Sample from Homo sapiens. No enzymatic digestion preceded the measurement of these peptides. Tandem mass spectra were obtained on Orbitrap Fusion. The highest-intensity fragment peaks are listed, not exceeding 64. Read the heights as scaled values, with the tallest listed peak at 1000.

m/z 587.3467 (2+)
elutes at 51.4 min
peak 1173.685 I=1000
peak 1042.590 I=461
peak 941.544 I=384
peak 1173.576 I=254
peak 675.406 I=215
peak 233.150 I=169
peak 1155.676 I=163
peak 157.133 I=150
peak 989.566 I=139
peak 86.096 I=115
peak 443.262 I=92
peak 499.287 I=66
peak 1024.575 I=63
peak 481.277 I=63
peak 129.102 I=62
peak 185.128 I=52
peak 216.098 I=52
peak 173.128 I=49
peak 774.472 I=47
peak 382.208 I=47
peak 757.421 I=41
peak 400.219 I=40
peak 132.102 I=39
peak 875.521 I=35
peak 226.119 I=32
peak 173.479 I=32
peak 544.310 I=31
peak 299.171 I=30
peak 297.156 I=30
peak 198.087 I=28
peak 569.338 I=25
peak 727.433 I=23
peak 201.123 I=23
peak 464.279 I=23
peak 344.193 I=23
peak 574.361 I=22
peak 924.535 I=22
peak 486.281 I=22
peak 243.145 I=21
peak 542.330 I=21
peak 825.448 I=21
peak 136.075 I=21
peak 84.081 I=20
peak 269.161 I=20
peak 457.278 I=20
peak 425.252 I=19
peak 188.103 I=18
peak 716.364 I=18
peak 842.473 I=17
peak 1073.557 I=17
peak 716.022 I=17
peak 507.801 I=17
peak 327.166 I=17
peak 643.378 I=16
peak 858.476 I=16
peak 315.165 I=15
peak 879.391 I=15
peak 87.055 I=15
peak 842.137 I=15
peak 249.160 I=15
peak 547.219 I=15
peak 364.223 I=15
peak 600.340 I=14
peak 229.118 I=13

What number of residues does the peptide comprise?
11 residues.

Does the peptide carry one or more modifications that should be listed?
No modifications to list.

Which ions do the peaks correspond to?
{"y1 +L": 132.102, "y2 +T": 233.150, "y5 +NKV": 574.361, "y6 +T": 675.406, "y7 +V": 774.472, "y8 +T": 875.521, "y9 +N": 989.566, "b2 +AI": 185.128, "b3 +N": 299.171, "b4 +T": 400.219, "b5 +V": 499.287, "b6 +T": 600.340, "b8 +NK": 842.473, "b9 +V": 941.544, "b10 +T": 1042.590, "y9-H2O(2+)": 486.281, "b4-H2O": 382.208, "b5-H2O": 481.277, "b8-NH3": 825.448, "b10-H2O": 1024.575, "a2": 157.133, "precursor": 1173.685, "int. TV-CO": 173.128, "int. NT-CO": 188.103, "int. NT-H2O": 198.087, "int. TV": 201.123, "int. NT": 216.098, "int. NK": 243.145, "int. NTV-H2O": 297.156, "int. NTV": 315.165, "int. TNK": 344.193, "int. VTNK": 443.262, "imm(K-NH3)": 84.081, "imm(L/I)": 86.096, "imm(N)": 87.055}

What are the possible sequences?
* AINTVTNKVTL - firm

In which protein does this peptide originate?
Forkhead box protein J3 (FOXJ3, Q9UPW0), residues 203 to 213.